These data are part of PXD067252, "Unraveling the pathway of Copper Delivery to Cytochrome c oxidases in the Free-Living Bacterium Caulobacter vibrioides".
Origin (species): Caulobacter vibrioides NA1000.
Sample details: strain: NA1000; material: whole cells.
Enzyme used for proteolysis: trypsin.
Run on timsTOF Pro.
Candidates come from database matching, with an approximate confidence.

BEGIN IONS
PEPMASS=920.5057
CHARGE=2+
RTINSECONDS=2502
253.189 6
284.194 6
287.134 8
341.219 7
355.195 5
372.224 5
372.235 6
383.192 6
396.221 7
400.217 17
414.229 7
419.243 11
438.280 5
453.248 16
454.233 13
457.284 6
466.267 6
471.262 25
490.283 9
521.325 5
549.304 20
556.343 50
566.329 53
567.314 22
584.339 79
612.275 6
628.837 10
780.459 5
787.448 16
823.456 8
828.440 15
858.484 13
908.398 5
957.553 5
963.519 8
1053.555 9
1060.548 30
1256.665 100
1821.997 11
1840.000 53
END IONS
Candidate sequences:
* ALTQGLPVDSAPVTAIMR (99%)
Elemental formula: C80H138N22O25S
Mass error: +2.4 ppm
Intensity explained: 78%
Bond coverage: 7 of 17
Source protein: HTH-type transcriptional regulator SkgA (skgA, B8H172)
Species: Caulobacter vibrioides
Measured neutral mass: 1838.997 Da
Residues the ladder does not order: A1-L2, T3-L6, P7-V8, D9-S10, P12-T14, I16-R18
Annotation: 287.134 [internal-TQG]; 355.195 [internal-SAPV]; 396.221 [b4-H2O]; 400.217 [internal-LTQG]; 419.243 [y3]; 453.248 [b5-H2O]; 454.233 [b5-NH3]; 490.283 [y4]; 556.343 [a6]; 566.329 [b6-H2O]; 567.314 [b6-NH3]; 584.339 [b6]; 628.837 [y12 2+]; 780.459 [b8]; 787.448 [y7]; 828.440 [y16 2+]; 858.484 [y8]; 1053.555 [b11]; 1060.548 [y10]; 1256.665 [y12]; 1840.000 [precursor]